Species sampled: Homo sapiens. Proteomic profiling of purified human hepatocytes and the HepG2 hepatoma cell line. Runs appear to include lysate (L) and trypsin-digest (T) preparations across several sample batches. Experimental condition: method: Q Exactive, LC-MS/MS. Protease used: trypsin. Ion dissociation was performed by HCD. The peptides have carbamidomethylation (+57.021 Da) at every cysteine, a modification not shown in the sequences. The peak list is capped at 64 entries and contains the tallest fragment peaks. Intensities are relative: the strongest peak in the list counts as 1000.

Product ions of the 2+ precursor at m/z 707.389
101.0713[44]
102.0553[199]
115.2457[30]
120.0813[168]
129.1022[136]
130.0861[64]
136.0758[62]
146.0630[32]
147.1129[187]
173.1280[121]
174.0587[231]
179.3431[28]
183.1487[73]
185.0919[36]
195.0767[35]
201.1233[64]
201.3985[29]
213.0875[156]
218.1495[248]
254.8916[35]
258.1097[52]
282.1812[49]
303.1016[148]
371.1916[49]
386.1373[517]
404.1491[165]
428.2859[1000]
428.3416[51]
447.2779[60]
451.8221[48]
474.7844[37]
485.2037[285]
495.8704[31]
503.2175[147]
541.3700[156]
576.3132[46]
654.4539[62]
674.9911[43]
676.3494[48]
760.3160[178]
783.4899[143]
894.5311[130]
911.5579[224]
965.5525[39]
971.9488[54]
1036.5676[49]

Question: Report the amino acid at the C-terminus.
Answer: Lysine, written K.

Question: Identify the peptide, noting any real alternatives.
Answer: (+42.01)-METVQELIPLAK, probability 99%

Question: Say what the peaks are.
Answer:
- imm Q, 101.0713
- imm E, 102.0553
- y(1)-H2O, 129.1022
- y(1)-NH3, 130.0861
- a(1), 146.0630
- y(1), 147.1129
- b(1), 174.0587
- y(2)-NH3, 201.1233
- y(2), 218.1495
- int(QE), 258.1097
- int(PLA), 282.1812
- b(2), 303.1016
- int(QEL), 371.1916
- b(3)-H2O, 386.1373
- b(3), 404.1491
- y(4), 428.2859
- y(8)-H2O 2+, 447.2779
- b(4)-H2O, 485.2037
- b(4), 503.2175
- y(5), 541.3700
- y(6), 654.4539
- b(6), 760.3160
- y(7), 783.4899
- y(8)-NH3, 894.5311
- y(8), 911.5579

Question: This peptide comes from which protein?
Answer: G0/G1 switch protein 2 (G0S2, P27469), residues 1 to 12.

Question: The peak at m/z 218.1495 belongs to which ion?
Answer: For m/z 218.1495, the assignment is y(2): the last 2 residues (AK), charge 1+.